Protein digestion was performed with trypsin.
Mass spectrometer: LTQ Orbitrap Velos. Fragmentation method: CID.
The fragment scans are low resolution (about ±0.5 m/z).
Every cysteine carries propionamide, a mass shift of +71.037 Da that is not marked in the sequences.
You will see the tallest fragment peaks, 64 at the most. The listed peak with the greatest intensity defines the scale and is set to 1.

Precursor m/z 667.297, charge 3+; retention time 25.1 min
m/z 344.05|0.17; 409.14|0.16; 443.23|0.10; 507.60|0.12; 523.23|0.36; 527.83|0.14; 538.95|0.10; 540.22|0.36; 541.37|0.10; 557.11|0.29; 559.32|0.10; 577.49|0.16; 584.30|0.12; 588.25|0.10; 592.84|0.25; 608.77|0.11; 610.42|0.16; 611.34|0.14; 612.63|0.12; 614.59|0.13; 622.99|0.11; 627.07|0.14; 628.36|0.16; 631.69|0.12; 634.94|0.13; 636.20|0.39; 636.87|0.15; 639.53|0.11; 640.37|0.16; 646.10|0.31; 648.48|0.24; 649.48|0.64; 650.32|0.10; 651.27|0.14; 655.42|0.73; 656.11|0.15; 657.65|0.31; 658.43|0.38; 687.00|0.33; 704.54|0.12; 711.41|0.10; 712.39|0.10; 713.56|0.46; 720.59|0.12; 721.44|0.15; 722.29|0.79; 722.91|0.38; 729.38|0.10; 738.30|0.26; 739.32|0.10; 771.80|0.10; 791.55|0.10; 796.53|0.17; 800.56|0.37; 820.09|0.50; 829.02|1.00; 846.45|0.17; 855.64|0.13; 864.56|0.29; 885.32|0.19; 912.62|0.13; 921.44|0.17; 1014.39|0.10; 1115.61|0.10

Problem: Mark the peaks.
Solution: y3 409.14 | y4 523.23 | y5 651.27 | y6 738.30 | y7 885.32 | y7^2 443.23 | y8 1014.39 | y10^2 592.84 | y11^2 636.20 | y12^2 687.00 | y13^2 722.29 | y14^2 771.80 | y15^2 800.56 | y16^2 829.02 | y17^2 864.56 | y18^2 921.44 | b4 344.05 | b8 628.36 | b9 729.38 | b14^2 631.69 | b17^2 796.53 | b7-NH3 540.22 | b7-NH3 M+1 541.37

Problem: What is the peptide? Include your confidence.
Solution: ASNAGGVATSGLEM[Oxidation]SQNSM[Oxidation]R - 99%

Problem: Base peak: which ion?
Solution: m/z 829.02 is identified as y16^2, representing the last 16 residues (GGVATSGLEMSQNSMR), charge 2+.

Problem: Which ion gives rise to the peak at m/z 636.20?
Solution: m/z 636.20, ion y11^2, the last 11 residues (SGLEMSQNSMR), charge 2+.